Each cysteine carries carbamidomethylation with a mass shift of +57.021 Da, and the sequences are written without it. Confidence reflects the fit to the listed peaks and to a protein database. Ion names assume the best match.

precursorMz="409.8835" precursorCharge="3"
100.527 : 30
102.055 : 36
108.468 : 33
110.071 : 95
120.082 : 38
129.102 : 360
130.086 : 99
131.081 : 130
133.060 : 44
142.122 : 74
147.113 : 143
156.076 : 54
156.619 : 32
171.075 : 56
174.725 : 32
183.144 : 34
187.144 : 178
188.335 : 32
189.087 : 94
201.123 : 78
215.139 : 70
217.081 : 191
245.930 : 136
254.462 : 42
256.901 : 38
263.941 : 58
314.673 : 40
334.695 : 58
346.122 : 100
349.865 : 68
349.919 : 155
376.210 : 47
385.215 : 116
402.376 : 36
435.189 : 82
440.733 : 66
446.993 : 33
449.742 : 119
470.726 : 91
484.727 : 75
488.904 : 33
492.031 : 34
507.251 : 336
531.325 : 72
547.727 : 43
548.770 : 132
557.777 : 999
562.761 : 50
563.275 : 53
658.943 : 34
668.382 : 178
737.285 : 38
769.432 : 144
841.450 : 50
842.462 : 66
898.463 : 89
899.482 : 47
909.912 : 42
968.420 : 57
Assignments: 102.055 -> imm. E, 110.071 -> imm. H, 129.102 -> y1-H2O, 130.086 -> y1-NH3, 147.113 -> y1, 187.144 -> a2, 189.087 -> int(TD-CO), 215.139 -> b2, 217.081 -> int(TD), 334.695 -> y5(2+), 346.122 -> int(TDE), 376.210 -> y6-H2O(2+), 385.215 -> y6(2+), 440.733 -> y7-H2O(2+), 449.742 -> y7(2+), 507.251 -> y8(2+), 531.325 -> y4, 548.770 -> y9-H2O(2+), 557.777 -> y9(2+), 668.382 -> y5, 769.432 -> y6, 898.463 -> y7
Peptide: LTDETHREVK [99%]
Chemical formula: C51H86N16O19 | Backbone bonds with an ion: 7 of 9 | Measured neutral mass: 1226.629 Da | Stretches of unproven order: R7-V9

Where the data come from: Sample source (organism): Homo sapiens. Precursors were fragmented using HCD.